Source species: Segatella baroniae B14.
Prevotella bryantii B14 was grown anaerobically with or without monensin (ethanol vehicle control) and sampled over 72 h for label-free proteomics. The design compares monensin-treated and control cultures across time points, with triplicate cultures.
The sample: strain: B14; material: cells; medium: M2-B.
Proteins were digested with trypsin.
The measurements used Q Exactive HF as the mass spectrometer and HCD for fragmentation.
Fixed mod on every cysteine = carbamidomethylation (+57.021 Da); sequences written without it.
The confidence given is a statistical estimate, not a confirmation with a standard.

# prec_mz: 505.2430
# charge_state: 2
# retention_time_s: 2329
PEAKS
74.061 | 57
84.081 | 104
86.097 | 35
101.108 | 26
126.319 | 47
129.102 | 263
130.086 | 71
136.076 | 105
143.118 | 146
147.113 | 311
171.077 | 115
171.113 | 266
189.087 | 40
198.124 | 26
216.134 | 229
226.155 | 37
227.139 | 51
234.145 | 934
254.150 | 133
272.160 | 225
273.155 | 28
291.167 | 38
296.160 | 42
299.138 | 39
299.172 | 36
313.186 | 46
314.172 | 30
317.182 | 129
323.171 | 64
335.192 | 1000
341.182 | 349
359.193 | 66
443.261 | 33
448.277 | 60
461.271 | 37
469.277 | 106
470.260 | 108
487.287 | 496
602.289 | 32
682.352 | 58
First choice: M[Oxidation]FIPSDQR
Match probability: 60%
Also possible: other, probability 40%
Observed mass: 1008.471 Da
Ion assignments:
86.097 → Imm-L/I
602.289 → y5